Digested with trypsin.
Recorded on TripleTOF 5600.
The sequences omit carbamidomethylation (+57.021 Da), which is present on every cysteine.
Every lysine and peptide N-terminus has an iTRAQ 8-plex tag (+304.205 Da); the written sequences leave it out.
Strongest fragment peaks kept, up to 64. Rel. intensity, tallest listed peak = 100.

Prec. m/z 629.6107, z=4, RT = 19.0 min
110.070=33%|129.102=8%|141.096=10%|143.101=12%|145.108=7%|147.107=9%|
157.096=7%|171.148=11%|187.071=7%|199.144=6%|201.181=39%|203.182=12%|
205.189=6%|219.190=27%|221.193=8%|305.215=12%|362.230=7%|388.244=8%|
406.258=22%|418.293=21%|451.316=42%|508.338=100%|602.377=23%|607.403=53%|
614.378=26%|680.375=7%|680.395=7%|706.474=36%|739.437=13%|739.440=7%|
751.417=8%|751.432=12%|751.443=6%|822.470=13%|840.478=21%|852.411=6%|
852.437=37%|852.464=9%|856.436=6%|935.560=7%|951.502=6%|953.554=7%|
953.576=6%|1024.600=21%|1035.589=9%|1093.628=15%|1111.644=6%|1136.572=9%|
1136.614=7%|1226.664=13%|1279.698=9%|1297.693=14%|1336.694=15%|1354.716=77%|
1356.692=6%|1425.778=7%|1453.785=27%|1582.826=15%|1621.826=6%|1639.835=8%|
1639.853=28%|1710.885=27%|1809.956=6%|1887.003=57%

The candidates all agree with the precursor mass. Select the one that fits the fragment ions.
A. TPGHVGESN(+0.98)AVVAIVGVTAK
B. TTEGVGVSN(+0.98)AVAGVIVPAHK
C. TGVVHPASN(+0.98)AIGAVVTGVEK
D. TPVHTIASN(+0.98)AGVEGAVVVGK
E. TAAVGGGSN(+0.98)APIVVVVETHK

Option D. Looking at matched b and y ions, we get 4 for A, 2 for B, 2 for C, 19 for D and 3 for E.

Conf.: high
Identified fragments:
y1 451.316
y2 508.338
y3 607.403
y4 706.474
b1 406.258
b3 602.377
b4 739.440
b5 840.478
b6 953.576
b7 1024.600
b8 1111.644
b9 1226.664
b10 1297.693
b11 1354.716
b12 1453.785
b13 1582.826
b14 1639.853
b15 1710.885
b16 1809.956
b5-H2O 822.470
b6-H2O 935.560
b8-H2O 1093.628
b10-H2O 1279.698
b11-H2O 1336.694
b14-H2O 1621.826
GV-CO internal 129.102
GV internal 157.096
VV-CO internal 171.148
N(+0.98)A internal 187.071
VV internal 199.144
imm H 110.070